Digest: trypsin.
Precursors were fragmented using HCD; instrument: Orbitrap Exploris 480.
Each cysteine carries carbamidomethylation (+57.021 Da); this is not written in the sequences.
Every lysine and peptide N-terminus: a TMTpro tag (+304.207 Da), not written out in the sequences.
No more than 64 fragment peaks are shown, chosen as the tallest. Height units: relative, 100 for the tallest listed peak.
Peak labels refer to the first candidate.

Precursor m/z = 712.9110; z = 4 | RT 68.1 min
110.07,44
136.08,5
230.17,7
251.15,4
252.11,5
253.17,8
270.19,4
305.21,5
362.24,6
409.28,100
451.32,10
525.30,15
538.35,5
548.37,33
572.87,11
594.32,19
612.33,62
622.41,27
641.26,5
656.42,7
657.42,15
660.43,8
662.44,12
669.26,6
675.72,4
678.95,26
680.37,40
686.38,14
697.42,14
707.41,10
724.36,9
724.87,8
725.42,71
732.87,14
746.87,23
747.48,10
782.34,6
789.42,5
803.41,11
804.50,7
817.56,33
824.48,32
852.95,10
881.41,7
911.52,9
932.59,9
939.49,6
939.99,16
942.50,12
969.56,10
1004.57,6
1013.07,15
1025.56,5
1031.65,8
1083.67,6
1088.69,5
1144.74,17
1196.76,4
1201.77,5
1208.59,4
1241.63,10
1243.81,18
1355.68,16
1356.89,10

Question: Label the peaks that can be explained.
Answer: 110.07 H immonium, 136.08 Y immonium, 251.15 internal HL, 252.11 internal NH, 270.19 internal LR, 305.21 tag ion, 362.24 b1, 409.28 y4++, 451.32 y1, 525.30 b2, 548.37 y2, 572.87 y7++, 594.32 b3-H2O, 612.33 b3, 622.41 y8++, 675.72 y16+++, 678.95 y9++, 697.42 a4, 707.41 b4-H2O, 725.42 b4, 746.87 b12++, 747.48 y10++, 803.41 b13++, 804.50 y11++, 817.56 y4, 824.48 b5, 852.95 b14++, 911.52 b6, 932.59 y5, 969.56 y15++, 1004.57 y16-NH3++, 1013.07 y16++, 1025.56 b8, 1031.65 y6, 1144.74 y7, 1241.63 b10, 1243.81 y8, 1355.68 b11, 1356.89 y9

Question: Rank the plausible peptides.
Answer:
- GYSLVSGGTDNHLVLVDLRPK: almost certain, 99%